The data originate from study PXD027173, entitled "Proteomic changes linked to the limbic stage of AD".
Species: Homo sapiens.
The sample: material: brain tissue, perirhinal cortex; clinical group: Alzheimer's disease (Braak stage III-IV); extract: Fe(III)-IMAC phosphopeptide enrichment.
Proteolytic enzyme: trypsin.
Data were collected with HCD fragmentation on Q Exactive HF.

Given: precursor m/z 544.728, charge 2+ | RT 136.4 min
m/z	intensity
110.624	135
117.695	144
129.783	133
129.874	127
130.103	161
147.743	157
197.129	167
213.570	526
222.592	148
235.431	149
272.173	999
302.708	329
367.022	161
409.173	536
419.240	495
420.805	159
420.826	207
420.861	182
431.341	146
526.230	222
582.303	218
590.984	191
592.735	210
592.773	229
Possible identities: {"(pyro)-QIS(ph)DYFPR": "65%"}
Neutral mass: 1087.441 Da
Fragment annotation: 197.129 -> a(2) | 272.173 -> y(2) | 409.173 -> b(4)-H3PO4 | 419.240 -> y(3) | 582.303 -> y(4)